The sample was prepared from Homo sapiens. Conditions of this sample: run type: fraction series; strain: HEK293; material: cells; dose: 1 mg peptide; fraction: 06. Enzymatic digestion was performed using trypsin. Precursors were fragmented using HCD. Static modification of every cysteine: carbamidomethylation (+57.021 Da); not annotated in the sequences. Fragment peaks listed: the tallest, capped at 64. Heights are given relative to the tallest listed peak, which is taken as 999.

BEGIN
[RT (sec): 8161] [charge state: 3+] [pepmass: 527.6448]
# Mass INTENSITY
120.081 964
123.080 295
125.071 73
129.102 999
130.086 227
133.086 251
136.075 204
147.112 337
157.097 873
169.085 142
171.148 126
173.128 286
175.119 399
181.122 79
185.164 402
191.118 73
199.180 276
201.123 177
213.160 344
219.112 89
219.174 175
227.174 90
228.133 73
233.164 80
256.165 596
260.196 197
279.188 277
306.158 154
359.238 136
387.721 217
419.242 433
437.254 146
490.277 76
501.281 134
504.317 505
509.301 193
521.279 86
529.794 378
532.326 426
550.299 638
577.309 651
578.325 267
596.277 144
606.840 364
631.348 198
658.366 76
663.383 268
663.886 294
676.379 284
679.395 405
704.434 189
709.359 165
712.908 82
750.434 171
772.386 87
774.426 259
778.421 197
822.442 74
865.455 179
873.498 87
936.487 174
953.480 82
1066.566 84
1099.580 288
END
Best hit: [Carbamyl]-LVLIGSNHSLPFLK
Conf.: fairly high, 90%
Also possible: none
Modifications: carbamylation on the N-terminus
Molecular formula: C74H121N19O19
Theoretical neutral mass: 1579.9086 Da
Intensity explained: 41%
Bonds covered: 8 of 13
Protein: Protein transport protein Sec16A (SEC16A, O15027)
Measured neutral mass: 1579.913 Da
Peak assignments: 120.081 (imm(F)), 129.102 (a1), 130.086 (y1-NH3), 147.112 (y1), 157.097 (b1), 256.165 (b2), 260.196 (y2), 504.317 (y4), 550.299 (y10^2+), 606.840 (y11^2+), 663.383 (y12^2+), 663.886 (y12^2+ isotope), 704.434 (y6), 712.908 (y13^2+), 1099.580 (y10)